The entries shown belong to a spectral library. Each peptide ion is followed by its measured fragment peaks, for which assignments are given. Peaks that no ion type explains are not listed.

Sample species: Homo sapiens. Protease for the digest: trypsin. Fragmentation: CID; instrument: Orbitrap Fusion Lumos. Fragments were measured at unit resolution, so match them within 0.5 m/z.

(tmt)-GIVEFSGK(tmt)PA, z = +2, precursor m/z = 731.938
287.13 5% [b1]
372.15 6% [a2]
400.09 8% [b2]
471.16 2% [a3]
499.15 8% [b3]
601.20 7% [y4]
628.21 15% [b4]
629.24 3% [b4 isotope]
638.85 100% [b8^2]
723.00 20% [prec-H2O^2]
775.27 7% [b5]
835.32 11% [y6]
836.27 3% [y6 isotope]
862.22 5% [b6]
919.36 2% [b7]
964.33 11% [y7]
1063.43 11% [y8]
1064.53 3% [y8 isotope]
P(correct): 99%